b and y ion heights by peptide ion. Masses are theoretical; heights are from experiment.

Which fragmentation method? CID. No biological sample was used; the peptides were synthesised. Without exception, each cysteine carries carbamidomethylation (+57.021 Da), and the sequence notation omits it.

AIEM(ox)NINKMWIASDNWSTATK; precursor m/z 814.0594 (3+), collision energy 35
[248.160,41] y2 | [314.171,41] b3 | [420.245,102] y4
[461.206,41] b4 | [505.233,41] y9++ | [507.277,285] y5
[531.260,102] b9++ | [540.751,122] y10++ | [575.249,204] b5
[597.293,102] y11++ | [624.299,591] b10++ | [680.841,754] b11++
[688.333,61] b6 | [690.333,82] y12++ | [693.357,285] y6
[716.360,754] b12++ | [759.876,204] b13++ | [802.376,836] b7
[807.400,163] y7 | [874.411,550] b15++ | [876.922,82] y15++
[922.427,306] y8 | [930.471,61] b8 | [967.450,387] b16++
[990.486,61] y17++ | [1009.458,632] y9 | [1010.966,449] b17++
[1061.512,265] b9 | [1064.004,326] y18++ | [1080.496,999] y10
[1097.009,122] b19++ | [1128.525,204] y19++ | [1147.533,387] b20++
[1185.067,20] y20++ | [1193.580,61] y11 | [1247.591,204] b10
[1360.675,82] b11 | [1379.659,20] y12 | [1431.712,41] b12

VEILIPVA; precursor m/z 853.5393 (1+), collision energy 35
[286.176,40] y3 | [342.202,100] b3 | [399.260,20] y4
[455.286,370] b4 | [568.370,999] b5 | [665.423,10] b6
[764.492,90] b7

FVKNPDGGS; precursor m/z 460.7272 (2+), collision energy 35
[220.093,60] y3 | [247.144,310] b2 | [337.659,20] y7++
[351.184,10] b6++ | [375.239,50] b3 | [379.695,100] b7++
[387.193,10] y8++ | [408.206,90] b8++ | [432.173,60] y5
[489.282,50] b4 | [546.215,100] y6 | [586.335,120] b5
[674.310,999] y7 | [701.362,60] b6 | [758.383,30] b7
[773.379,40] y8 | [815.405,20] b8

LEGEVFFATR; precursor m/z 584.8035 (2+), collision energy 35
[243.134,280] b2 | [276.167,60] y2 | [300.155,50] b3
[347.204,130] y3 | [429.198,160] b4 | [494.272,260] y4
[528.266,220] b5 | [641.341,739] y5 | [675.335,100] b6
[740.409,460] y6 | [822.403,70] b7 | [869.452,50] y7
[893.440,50] b8 | [926.473,999] y8 | [994.488,20] b9
[1055.516,50] y9

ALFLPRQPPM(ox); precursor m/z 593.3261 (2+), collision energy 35
[185.128,20] b2 | [263.106,30] y2 | [332.197,390] b3
[360.159,290] y3 | [371.189,70] y6++ | [427.731,120] y7++
[445.281,300] b4 | [462.277,460] b8++ | [488.217,30] y4
[501.266,280] y8++ | [510.803,20] b9++ | [542.334,30] b5
[644.318,20] y5 | [698.435,40] b6 | [741.371,999] y6
[826.493,280] b7 | [854.455,100] y7 | [923.546,20] b8
[1001.524,40] y8

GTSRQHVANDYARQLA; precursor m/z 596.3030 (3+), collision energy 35
[334.167,407] b6++ | [361.203,148] y6++ | [383.701,925] b7++
[402.210,37] b4 | [419.220,629] b8++ | [476.241,259] b9++
[530.268,74] b5 | [533.755,999] b10++ | [558.336,111] y5
[560.791,370] y10++ | [615.286,74] b11++ | [650.805,74] b12++
[667.327,629] b6 | [693.350,148] y12++ | [721.399,518] y6
[766.395,74] b7 | [814.916,222] y14++ | [836.426,185] y7
[837.433,111] b8 | [849.427,407] b15++ | [950.469,518] y8
[951.476,222] b9 | [1021.506,777] y9 | [1066.502,37] b10
[1120.575,74] y10